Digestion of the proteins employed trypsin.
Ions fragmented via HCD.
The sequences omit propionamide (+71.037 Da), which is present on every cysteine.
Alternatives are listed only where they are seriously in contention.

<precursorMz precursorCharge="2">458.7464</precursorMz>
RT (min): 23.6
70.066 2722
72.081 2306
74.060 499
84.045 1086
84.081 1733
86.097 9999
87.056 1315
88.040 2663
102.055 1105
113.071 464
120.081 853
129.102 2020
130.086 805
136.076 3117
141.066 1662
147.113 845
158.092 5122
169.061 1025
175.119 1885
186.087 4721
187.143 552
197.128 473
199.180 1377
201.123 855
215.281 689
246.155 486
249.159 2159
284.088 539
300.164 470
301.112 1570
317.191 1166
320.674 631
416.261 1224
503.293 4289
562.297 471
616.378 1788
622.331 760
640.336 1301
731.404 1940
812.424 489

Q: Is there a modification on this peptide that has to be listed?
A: No, nothing to report.

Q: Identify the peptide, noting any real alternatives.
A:
  NADISVAAR, probability 99%

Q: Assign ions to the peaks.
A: 175.119 y(1), 246.155 y(2), 317.191 y(3), 416.261 y(4), 503.293 y(5), 616.378 y(6), 731.404 y(7), 186.087 b(2), 301.112 b(3), 300.164 y(3)-NH3, 169.061 b(2)-NH3, 284.088 b(3)-NH3, 87.056 a(1), 158.092 a(2), 201.123 int IS, 72.081 imm V, 86.097 imm L/I, 88.040 imm D

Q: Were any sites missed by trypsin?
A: None were missed.